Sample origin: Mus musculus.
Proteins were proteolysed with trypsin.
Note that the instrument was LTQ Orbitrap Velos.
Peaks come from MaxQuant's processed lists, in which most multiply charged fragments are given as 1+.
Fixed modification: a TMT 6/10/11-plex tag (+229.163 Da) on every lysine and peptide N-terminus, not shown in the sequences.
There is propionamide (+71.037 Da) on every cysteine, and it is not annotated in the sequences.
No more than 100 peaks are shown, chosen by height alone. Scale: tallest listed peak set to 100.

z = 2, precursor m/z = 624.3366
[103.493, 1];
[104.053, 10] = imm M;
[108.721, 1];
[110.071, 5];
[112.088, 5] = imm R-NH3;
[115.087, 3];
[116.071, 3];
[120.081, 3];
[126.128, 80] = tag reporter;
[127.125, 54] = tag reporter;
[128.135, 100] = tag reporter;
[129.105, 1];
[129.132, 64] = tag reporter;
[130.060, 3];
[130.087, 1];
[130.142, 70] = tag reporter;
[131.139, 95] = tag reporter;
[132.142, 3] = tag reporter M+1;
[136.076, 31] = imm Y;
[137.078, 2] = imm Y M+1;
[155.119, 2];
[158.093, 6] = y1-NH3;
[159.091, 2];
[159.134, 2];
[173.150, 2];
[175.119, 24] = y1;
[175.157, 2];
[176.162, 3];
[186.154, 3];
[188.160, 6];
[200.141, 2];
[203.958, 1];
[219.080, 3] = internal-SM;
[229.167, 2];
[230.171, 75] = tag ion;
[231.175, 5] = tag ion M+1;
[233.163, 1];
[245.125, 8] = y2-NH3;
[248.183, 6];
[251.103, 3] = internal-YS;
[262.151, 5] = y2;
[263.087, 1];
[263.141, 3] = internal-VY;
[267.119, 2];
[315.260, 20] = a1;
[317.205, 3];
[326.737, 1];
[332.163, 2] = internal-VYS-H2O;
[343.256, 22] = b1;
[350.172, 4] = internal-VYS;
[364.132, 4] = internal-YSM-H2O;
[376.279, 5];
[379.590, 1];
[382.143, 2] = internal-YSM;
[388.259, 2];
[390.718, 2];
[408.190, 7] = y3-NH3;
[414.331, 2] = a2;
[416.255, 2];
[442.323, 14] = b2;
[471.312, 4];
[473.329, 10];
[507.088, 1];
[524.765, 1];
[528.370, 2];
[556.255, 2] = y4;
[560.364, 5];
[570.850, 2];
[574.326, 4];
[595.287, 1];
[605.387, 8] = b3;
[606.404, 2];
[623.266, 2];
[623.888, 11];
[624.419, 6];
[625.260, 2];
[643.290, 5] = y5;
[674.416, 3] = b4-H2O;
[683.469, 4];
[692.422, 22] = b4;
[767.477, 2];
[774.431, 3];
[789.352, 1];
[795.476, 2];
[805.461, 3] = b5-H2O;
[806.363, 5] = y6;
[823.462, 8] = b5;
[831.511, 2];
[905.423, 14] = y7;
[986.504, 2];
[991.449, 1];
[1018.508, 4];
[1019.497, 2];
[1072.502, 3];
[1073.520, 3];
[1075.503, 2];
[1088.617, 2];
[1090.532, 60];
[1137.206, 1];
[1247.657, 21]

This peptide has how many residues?
8 residues in total.

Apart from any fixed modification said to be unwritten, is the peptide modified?
No reportable modification.

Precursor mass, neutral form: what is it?
Take the m/z, subtract 1.00728, multiply what remains by 2, and you get 1246.659 Da.

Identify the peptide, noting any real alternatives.
IVYSMYSR [99%]

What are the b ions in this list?
b1, b2, b3, b4 and b5.